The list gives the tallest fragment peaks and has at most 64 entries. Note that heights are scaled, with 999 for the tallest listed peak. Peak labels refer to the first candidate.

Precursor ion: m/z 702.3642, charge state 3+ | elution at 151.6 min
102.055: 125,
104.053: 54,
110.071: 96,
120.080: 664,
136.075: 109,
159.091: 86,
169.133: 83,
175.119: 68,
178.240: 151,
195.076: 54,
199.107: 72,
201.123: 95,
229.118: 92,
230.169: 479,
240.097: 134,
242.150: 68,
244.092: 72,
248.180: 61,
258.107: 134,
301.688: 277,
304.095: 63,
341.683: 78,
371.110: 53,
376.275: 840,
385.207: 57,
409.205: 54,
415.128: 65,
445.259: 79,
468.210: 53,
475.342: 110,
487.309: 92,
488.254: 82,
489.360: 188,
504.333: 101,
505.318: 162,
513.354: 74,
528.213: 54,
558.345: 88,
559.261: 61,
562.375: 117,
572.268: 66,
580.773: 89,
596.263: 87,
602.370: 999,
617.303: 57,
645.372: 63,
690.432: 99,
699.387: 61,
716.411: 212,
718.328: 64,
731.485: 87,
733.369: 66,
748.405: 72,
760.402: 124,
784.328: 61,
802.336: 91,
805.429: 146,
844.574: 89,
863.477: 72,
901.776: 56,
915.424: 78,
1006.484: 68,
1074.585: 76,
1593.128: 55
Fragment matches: 102.055 a1, 104.053 Imm-M, 120.080 Imm-F, 201.123 internal DL-CO, 229.118 internal DL, 230.169 tag ion, 240.097 b2-H2O, 242.150 internal QL, 244.092 internal QD, 258.107 b2, 301.688 y3++, 304.095 internal DMG, 376.275 y1, 385.207 internal GLVD, 487.309 y2-H2O, 505.318 y2, 596.263 b5-H2O, 602.370 y3, 699.387 y4-NH3, 716.411 y4, 784.328 b7-H2O, 802.336 b7, 863.477 y5, 915.424 b8
Possible peptides:
* EQLQDMGLVDLFNPEK(tmt): 99%
Modifications: a TMT 6/10/11-plex tag on K16; Intensity explained: 60%; Bonds covered: 8 of 15; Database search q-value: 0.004; Measured neutral mass: 2104.071 Da

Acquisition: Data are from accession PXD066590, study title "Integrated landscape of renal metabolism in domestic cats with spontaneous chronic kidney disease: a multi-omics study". Sample species: Felis catus. Recorded for this sample: material: kidney cortex. Peptides were generated by digestion with trypsin. The mass spectrometer was Orbitrap Fusion Lumos.